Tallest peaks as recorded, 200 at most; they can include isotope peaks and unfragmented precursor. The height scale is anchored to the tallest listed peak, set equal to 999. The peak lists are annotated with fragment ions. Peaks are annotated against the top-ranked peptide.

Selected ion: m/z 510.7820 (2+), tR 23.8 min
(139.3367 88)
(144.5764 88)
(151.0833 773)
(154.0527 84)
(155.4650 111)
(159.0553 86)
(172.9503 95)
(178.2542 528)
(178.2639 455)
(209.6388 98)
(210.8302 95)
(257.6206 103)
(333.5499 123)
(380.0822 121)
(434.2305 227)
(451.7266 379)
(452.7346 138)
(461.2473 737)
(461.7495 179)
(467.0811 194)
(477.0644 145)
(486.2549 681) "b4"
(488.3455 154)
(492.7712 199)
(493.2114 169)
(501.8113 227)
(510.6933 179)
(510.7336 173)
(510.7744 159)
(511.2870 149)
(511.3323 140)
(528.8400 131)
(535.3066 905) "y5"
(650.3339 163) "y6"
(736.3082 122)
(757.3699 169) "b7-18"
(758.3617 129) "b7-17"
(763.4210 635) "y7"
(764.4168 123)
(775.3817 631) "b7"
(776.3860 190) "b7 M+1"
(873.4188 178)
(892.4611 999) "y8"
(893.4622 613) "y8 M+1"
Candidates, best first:
1. KEIDTSTKV | 99%
PTMs: none
Mass error: -0.4 ppm
Cleavages seen: 5 of 8
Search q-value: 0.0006
Taxon: Homo sapiens
Measured neutral mass: 1019.549 Da

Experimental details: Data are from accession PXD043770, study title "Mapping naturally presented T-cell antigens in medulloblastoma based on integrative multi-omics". Origin (species): Homo sapiens. The sample: material: brain tumor tissue; clinical group: medulloblastoma; extract: HLA class I immunoprecipitation (W6/32). The peptides were not produced by a protease digestion step. Instrument used: Orbitrap Fusion Lumos. Fragmentation used: CID.